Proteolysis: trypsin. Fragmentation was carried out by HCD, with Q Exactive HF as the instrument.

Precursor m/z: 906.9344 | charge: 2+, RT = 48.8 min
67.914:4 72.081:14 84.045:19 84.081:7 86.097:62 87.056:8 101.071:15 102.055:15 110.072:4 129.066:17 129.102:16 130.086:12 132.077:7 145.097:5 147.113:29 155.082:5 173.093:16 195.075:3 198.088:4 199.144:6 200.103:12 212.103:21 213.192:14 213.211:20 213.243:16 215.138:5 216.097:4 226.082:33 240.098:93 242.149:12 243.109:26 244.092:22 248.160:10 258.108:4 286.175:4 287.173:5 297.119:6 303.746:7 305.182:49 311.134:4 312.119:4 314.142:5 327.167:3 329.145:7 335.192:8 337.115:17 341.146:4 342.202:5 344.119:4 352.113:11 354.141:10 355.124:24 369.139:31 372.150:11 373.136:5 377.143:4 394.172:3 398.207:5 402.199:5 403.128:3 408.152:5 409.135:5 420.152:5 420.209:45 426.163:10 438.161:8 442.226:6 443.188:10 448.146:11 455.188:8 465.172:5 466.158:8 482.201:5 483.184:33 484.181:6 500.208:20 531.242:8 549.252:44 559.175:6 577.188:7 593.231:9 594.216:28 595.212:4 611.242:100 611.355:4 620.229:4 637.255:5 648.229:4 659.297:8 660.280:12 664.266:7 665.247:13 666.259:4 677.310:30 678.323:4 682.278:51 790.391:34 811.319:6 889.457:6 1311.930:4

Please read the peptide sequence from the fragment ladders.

For the precursor at m/z 906.9344 in charge state 2+, the neutral mass is 1811.854 Da.

From a start of water plus a proton (19.018), the y ions read from the C-terminal end:
y1 147.113: +128.095 = K
y2 248.160: +101.047 = T
y3 305.182: +57.022 = G
y4 420.209: +115.027 = D
y5 549.252: +129.043 = E
y6 677.310: +128.058 = Q
y7 790.391: +113.081 = L/I
y8 889.457: +99.066 = V
Delta (MH+ - last y): 923.40 = an unread stretch

b ions: N-terminus first, starting mass one proton (1.007):
b(n) 240.098: +239.091 = an unread stretch
b(n) 369.139: +129.041 = E
b(n) 483.184: +114.045 = N
b(n) 611.242: +128.058 = Q
b(n) 682.278: +71.036 = A
b(n) 811.319: +129.041 = E

Between the cleavages of b 811.319 and y 889.457, by the precursor mass: 113.09 = L/I

Result: {239.091}ENQAELVLQEDGTK, incomplete where a mass is shown. Any L could be I.

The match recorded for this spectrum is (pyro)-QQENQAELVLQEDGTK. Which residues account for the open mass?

(pyro)-QQ weighs 239.091, for the gap of 239.091.
Whole peptide: calculated 1811.854 Da, measured 1811.854.

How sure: 99%
Fragment ions:
mz,ion
147.113,y1
248.160,y2
305.182,y3
420.209,y4
549.252,y5
677.310,y6
790.391,y7
889.457,y8
240.098,b2
369.139,b3
483.184,b4
611.242,b5
682.278,b6
811.319,b7
129.102,y1-H2O
130.086,y1-NH3
287.173,y3-H2O
402.199,y4-H2O
531.242,y5-H2O
659.297,y6-H2O
660.280,y6-NH3
352.113,b3-NH3
465.172,b4-H2O
466.158,b4-NH3
593.231,b5-H2O
594.216,b5-NH3
664.266,b6-H2O
665.247,b6-NH3
84.045,a1
212.103,a2
341.146,a3
455.188,a4
200.103,internal QA
216.097,internal EN-CO
226.082,internal EN-H2O
242.149,internal LQ
243.109,internal NQ
244.092,internal EN
258.108,internal QE
311.134,internal QAE-H2O
329.145,internal QAE
342.202,internal ELV
354.141,internal QEN-H2O
355.124,internal QED-H2O
372.150,internal QEN
373.136,internal QED
442.226,internal QAEL
443.188,internal ENQA
500.208,internal QENQ
72.081,imm V
84.081,imm K-NH3
86.097,imm L/I
87.056,imm N
101.071,imm Q
102.055,imm E